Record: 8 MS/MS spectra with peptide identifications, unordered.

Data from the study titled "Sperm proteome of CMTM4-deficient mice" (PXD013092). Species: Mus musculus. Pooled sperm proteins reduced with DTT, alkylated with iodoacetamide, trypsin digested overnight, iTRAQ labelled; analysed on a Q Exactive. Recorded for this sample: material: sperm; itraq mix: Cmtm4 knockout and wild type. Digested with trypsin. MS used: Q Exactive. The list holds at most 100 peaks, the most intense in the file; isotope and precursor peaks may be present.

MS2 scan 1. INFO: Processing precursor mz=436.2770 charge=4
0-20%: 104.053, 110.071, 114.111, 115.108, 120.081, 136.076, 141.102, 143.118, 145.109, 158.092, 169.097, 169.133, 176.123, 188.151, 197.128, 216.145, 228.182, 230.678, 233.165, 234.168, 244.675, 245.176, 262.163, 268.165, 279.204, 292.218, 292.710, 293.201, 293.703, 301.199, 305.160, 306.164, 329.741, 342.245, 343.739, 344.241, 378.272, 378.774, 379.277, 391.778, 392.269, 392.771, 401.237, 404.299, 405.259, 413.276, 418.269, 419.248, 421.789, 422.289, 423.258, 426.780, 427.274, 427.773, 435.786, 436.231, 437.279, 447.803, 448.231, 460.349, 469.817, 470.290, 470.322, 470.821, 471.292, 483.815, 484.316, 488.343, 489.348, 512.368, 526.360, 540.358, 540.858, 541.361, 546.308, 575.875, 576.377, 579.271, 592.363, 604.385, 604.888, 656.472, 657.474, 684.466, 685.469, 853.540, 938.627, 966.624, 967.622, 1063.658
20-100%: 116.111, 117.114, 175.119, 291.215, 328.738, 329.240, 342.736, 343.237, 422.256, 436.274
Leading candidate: [iTRAQ4plex]-LQLRPTLIAGIMK[iTRAQ4plex] (99%)
Cleavages seen: 7 of 12
Labelled peaks: immonium M 104.053, reporter ion 114.111, reporter ion 115.108, reporter ion 116.111, reporter ion 117.114, intact tag 145.109, y(1)+ 291.215, y(1)+ 13C 292.218, b(6)-H2O++ 418.269, y(2)+ 422.256, y(2)+ 13C 423.258, b(6)++ 427.274, b(6)++ 13C 427.773, b(7)++ 483.815, b(7)++ 13C 484.316, b(8)++ 540.358, b(8)++ 13C 540.858, b(8)++ 13C2 541.361, b(9)++ 575.875, b(9)++ 13C 576.377, y(4)+ 592.363, b(10)++ 604.385, b(10)++ 13C 604.888, b(6)+ 853.540, a(7)+ 938.627, b(7)+ 966.624, b(7)+ 13C 967.622

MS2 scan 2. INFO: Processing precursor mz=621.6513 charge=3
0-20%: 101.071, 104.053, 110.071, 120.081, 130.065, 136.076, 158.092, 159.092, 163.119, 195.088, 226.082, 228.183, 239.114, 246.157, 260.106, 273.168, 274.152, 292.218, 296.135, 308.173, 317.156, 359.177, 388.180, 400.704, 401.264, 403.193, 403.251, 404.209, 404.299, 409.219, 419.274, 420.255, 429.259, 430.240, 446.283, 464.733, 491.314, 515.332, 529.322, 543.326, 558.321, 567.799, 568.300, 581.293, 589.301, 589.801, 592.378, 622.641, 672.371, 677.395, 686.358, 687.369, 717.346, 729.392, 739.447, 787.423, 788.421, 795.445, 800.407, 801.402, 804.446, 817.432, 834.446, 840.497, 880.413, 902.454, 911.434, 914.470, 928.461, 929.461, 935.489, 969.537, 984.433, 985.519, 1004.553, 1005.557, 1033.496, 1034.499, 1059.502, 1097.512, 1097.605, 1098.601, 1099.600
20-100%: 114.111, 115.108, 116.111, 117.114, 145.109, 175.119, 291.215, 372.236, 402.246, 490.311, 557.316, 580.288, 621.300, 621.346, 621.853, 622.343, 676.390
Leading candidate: [iTRAQ4plex]-QVGQENQMQWAQK[iTRAQ4plex] (99%)
Cleavages seen: 12 of 12
Labelled peaks: immonium Q 101.071, immonium M 104.053, reporter ion 114.111, reporter ion 115.108, reporter ion 116.111, reporter ion 117.114, intact tag 145.109, immonium W 159.092, int QM 260.106, b(1)+ 273.168, y(1)+ 291.215, y(1)+ 13C 292.218, b(2)+ 372.236, a(3)+ 401.264, y(2)-NH3+ 402.246, y(2)-NH3+ 13C 403.251, y(2)+ 419.274, b(3)+ 429.259, y(3)+ 490.311, y(3)+ 13C 491.314, a(4)+ 529.322, b(4)+ 557.316, b(4)+ 13C 558.321, y(8)++ 589.301, y(8)++ 13C 589.801, y(4)+ 676.390, y(4)+ 13C 677.395, b(5)+ 686.358, y(5)-NH3+ 787.423, y(5)-NH3+ 13C 788.421, b(6)+ 800.407, y(5)+ 804.446, b(7)-NH3+ 911.434, b(7)+ 928.461, b(7)+ 13C 929.461, y(6)+ 935.489, b(8)+ 1059.502

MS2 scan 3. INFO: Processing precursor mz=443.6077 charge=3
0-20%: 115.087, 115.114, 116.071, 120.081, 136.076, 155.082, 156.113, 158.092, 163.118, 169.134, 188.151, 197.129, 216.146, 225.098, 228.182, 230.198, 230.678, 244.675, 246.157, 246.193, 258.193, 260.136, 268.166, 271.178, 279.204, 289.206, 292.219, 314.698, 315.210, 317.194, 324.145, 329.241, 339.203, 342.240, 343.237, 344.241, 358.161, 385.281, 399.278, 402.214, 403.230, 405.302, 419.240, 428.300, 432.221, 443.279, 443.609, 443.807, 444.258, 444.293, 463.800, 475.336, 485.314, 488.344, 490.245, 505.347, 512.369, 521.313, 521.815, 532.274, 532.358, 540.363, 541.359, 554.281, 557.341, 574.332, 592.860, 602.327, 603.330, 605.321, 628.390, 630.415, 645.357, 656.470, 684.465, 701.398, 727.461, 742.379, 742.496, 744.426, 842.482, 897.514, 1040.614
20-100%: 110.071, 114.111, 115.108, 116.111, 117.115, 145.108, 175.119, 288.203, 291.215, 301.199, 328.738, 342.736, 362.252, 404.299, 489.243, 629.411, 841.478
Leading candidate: [iTRAQ4plex]-AK[iTRAQ4plex]PVLEDLR (99%)
Cleavages seen: 8 of 8
Labelled peaks: reporter ion 114.111, reporter ion 115.108, reporter ion 115.114, reporter ion 116.111, reporter ion 117.115, intact tag 145.108, y(1)-NH3+ 158.092, y(1)+ 175.119, a(1)+ 188.151, b(1)+ 216.146, b(2)++ 244.675, y(2)-NH3+ 271.178, y(2)+ 288.203, y(2)+ 13C 289.206, b(4)++ 342.736, b(4)++ 13C 343.237, int LED 358.161, b(5)++ 399.278, y(3)+ 403.230, precursor+++ 443.609, b(6)++ 463.800, b(2)+ 488.344, b(7)++ 521.313, b(7)++ 13C 521.815, y(4)+ 532.274, int PVLED 554.281, y(8)++ 557.341, y(5)+ 645.357, a(4)+ 656.470, b(4)+ 684.465, y(6)+ 744.426, y(7)+ 841.478, y(7)+ 13C 842.482

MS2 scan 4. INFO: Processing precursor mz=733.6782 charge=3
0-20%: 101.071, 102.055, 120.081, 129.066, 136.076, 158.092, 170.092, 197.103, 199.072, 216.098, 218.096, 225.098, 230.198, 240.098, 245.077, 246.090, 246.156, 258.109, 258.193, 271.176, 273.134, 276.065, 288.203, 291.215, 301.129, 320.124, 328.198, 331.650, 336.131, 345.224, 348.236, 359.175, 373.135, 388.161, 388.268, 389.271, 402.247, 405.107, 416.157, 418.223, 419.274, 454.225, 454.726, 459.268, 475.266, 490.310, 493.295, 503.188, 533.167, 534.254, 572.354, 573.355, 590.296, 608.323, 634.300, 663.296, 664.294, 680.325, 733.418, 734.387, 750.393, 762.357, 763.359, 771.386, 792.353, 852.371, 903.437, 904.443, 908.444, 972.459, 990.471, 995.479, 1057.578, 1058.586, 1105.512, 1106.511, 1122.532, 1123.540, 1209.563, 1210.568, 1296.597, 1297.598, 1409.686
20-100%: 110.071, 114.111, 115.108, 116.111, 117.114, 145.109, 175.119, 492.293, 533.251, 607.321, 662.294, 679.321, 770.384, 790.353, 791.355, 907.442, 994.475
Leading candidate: [iTRAQ4plex]-LC[Carbamidomethyl]DEQLSSQSHYDFGLR (99%)
Cleavages seen: 16 of 16
Labelled peaks: immonium Q 101.071, immonium E 102.055, immonium H 110.071, reporter ion 114.111, reporter ion 115.108, reporter ion 116.111, reporter ion 117.114, immonium F 120.081, immonium Y 136.076, intact tag 145.109, y(1)-NH3+ 158.092, y(1)+ 175.119, int SH-CO 197.103, int SQ 216.098, int SH 225.098, a(1)+ 230.198, int EQ-H2O 240.098, int DE 245.077, int EQ 258.109, b(1)+ 258.193, y(2)-NH3+ 271.176, int HY-CO 273.134, int C[Carbamidomethyl]D 276.065, y(2)+ 288.203, int HY 301.129, int DFG 320.124, y(3)-NH3+ 328.198, y(3)+ 345.224, int DEQ 373.135, int SHY 388.161, int C[Carbamidomethyl]DE 405.107, int HYD 416.157, b(2)+ 418.223, y(7)++ 454.225, y(7)++ 13C 454.726, y(4)-NH3+ 475.266, y(4)+ 492.293, y(4)+ 13C 493.295, int SHYD 503.188, int C[Carbamidomethyl]DEQ 533.167, b(3)+ 533.251, b(3)+ 13C 534.254, y(5)-NH3+ 590.296, y(5)+ 607.321, y(5)+ 13C 608.323, a(4)+ 634.300, b(4)+ 662.294, b(4)+ 13C 663.296, b(4)+ 13C2 664.294, a(5)+ 762.357, a(5)+ 13C 763.359, y(6)+ 770.384, y(6)+ 13C 771.386, b(5)+ 790.353, b(5)+ 13C 791.355, b(5)+ 13C2 792.353, b(6)+ 903.437, b(6)+ 13C 904.443, y(7)+ 907.442, y(7)+ 13C 908.444, b(7)-H2O+ 972.459, b(7)+ 990.471, y(8)+ 994.475, y(8)+ 13C 995.479, y(9)-NH3+ 1105.512, y(9)-NH3+ 13C 1106.511, y(9)+ 1122.532, y(9)+ 13C 1123.540, y(10)+ 1209.563, y(10)+ 13C 1210.568, y(11)+ 1296.597, y(11)+ 13C 1297.598, y(12)+ 1409.686

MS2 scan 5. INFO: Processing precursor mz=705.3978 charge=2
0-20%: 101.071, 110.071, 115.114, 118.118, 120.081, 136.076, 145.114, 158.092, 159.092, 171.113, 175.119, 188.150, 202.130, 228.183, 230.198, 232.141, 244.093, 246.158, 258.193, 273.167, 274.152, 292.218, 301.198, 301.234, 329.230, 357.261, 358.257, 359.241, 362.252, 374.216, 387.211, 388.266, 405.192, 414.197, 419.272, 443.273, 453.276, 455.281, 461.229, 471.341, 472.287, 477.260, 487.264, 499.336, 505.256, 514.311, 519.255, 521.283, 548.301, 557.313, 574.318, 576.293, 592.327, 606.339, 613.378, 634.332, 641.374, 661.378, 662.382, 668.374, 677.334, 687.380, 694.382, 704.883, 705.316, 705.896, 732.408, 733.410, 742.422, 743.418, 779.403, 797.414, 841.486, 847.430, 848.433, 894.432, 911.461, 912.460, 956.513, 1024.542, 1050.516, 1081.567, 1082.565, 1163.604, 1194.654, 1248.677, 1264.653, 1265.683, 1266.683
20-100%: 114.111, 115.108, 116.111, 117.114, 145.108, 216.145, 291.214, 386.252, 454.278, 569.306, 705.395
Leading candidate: [iTRAQ4plex]-ALGLNEVDYK[iTRAQ4plex] (99%)
Cleavages seen: 9 of 9
Labelled peaks: reporter ion 114.111, reporter ion 115.108, reporter ion 115.114, reporter ion 116.111, reporter ion 117.114, reporter ion 13C 118.118, immonium Y 136.076, intact tag 145.108, int LG 171.113, a(1)+ 188.150, b(1)+ 216.145, int NE 244.093, y(1)+ 291.214, y(1)+ 13C 292.218, a(2)+ 301.234, b(2)+ 329.230, a(3)+ 358.257, b(3)+ 386.252, int GLNE 414.197, y(2)+ 454.278, y(2)+ 13C 455.281, a(4)+ 471.341, b(4)+ 499.336, y(3)+ 569.306, b(5)+ 613.378, y(4)+ 668.374, precursor++ 705.395, precursor++ 13C 705.896, b(6)+ 742.422, y(5)-H2O+ 779.403, y(5)+ 797.414, b(7)+ 841.486, y(6)-NH3+ 894.432, y(6)+ 911.461, y(6)+ 13C 912.460, b(8)+ 956.513, y(7)+ 1024.542, y(8)+ 1081.567, y(8)+ 13C 1082.565, y(9)+ 1194.654

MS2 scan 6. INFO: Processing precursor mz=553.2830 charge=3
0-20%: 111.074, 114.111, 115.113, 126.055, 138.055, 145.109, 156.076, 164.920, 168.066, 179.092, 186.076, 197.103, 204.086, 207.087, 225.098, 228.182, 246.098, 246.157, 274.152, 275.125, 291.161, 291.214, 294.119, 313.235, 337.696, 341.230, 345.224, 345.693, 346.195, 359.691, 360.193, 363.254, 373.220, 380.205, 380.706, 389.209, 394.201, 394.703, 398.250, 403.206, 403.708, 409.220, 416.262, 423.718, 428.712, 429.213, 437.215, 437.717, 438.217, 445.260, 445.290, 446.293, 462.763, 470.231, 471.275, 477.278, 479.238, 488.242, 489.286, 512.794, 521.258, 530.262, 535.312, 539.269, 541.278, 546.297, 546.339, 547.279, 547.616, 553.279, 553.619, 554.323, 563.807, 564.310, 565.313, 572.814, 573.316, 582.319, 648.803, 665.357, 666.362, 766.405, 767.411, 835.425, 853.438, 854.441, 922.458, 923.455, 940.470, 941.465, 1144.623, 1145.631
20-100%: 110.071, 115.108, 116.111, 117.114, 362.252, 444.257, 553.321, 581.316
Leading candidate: [iTRAQ4plex]-EVAHHSSTTSDAK[iTRAQ4plex] (99%)
Cleavages seen: 12 of 12
Labelled peaks: immonium H 110.071, immonium H 13C 111.074, reporter ion 114.111, reporter ion 115.108, reporter ion 115.113, reporter ion 116.111, reporter ion 117.114, intact tag 145.109, int HS-CO 197.103, int HS-H2O 207.087, int HS 225.098, a(1)+ 246.157, b(1)+ 274.152, int HH 275.125, b(4)++ 291.161, y(1)+ 291.214, a(2)+ 345.224, b(5)++ 359.691, b(5)++ 13C 360.193, y(2)+ 362.252, y(2)+ 13C 363.254, b(2)+ 373.220, b(6)-H2O++ 394.201, b(6)-H2O++ 13C 394.703, b(6)++ 403.206, b(6)++ 13C 403.708, a(3)+ 416.262, y(11)+++ 429.213, b(7)-H2O++ 437.717, b(7)-H2O++ 13C 438.217, b(3)+ 444.257, b(3)+ 13C 445.260, y(3)+ 477.278, b(8)-H2O++ 488.242, y(9)-H2O++ 530.262, y(9)++ 539.269, y(4)-H2O+ 546.297, precursor-H2O+++ 547.279, precursor-H2O+++ 13C 547.616, a(4)+ 553.321, a(4)+ 13C 554.323, y(4)+ 564.310, y(4)+ 13C 565.313, b(4)+ 581.316, b(4)+ 13C 582.319, b(11)++ 648.803, y(5)+ 665.357, y(5)+ 13C 666.362, y(6)+ 766.405, y(6)+ 13C 767.411, y(7)-H2O+ 835.425, y(7)+ 853.438, y(7)+ 13C 854.441, y(8)-H2O+ 922.458, y(8)-H2O+ 13C 923.455, y(8)+ 940.470, y(8)+ 13C 941.465

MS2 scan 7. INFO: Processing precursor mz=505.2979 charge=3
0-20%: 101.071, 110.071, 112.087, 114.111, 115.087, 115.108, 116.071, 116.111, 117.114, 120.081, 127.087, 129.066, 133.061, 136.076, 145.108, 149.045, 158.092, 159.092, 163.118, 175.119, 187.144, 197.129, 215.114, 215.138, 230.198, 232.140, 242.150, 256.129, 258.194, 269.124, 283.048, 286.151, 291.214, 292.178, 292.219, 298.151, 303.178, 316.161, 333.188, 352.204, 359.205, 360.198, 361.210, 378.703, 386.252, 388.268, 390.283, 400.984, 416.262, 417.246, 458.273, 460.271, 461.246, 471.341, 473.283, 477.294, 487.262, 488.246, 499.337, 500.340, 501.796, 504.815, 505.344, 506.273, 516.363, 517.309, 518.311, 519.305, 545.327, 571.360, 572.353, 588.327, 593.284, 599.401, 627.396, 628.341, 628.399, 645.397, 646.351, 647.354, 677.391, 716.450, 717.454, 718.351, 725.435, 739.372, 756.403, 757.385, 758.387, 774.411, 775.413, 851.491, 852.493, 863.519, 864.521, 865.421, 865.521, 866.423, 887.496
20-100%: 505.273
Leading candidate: [iTRAQ4plex]-IQLQIQETLQR (99%)
Cleavages seen: 10 of 10
Labelled peaks: immonium Q 101.071, immonium R-NH3 112.087, reporter ion 114.111, reporter ion 115.108, reporter ion 116.111, reporter ion 117.114, intact tag 145.108, y(1)-NH3+ 158.092, y(1)+ 175.119, a(1)+ 230.198, b(1)+ 258.194, y(2)-NH3+ 286.151, y(2)+ 303.178, y(6)-H2O++ 378.703, b(2)+ 386.252, y(3)+ 416.262, a(3)+ 471.341, b(3)+ 499.337, b(3)+ 13C 500.340, y(4)+ 517.309, y(4)+ 13C 518.311, a(4)+ 599.401, b(4)+ 627.396, y(5)-H2O+ 628.341, b(4)+ 13C 628.399, y(5)+ 646.351, y(5)+ 13C 647.354, y(6)-H2O+ 756.403, y(6)-NH3+ 757.385, y(6)-NH3+ 13C 758.387, y(6)+ 774.411, y(6)+ 13C 775.413, y(7)+ 887.496

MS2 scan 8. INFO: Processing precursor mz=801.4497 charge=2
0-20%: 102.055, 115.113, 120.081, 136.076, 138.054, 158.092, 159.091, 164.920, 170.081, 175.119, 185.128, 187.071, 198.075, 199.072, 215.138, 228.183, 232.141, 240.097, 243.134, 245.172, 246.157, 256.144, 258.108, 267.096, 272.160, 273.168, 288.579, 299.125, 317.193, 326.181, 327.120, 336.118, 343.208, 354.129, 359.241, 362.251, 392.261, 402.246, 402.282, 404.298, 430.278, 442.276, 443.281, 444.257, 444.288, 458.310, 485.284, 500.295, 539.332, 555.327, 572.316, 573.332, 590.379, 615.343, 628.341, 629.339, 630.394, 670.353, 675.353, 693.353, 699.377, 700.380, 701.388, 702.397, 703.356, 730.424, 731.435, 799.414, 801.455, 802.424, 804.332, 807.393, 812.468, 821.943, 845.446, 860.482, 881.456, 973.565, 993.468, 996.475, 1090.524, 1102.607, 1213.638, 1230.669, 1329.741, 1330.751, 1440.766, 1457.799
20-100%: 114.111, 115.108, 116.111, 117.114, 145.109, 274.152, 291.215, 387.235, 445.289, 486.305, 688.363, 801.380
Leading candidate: [iTRAQ4plex]-QVQELETSLAALR (90%)
Cleavages seen: 9 of 12
Labelled peaks: immonium E 102.055, reporter ion 114.111, reporter ion 115.108, reporter ion 115.113, reporter ion 116.111, reporter ion 117.114, intact tag 145.109, y(1)-NH3+ 158.092, y(1)+ 175.119, a(1)+ 245.172, b(1)+ 273.168, y(3)+ 359.241, y(4)+ 430.278, b(3)+ 500.295, b(4)+ 629.339, y(6)+ 630.394, precursor++ 801.455, y(8)+ 860.482, y(9)+ 973.565, y(10)+ 1102.607, y(11)-NH3+ 1213.638, y(11)+ 1230.669, y(12)+ 1329.741, y(12)+ 13C 1330.751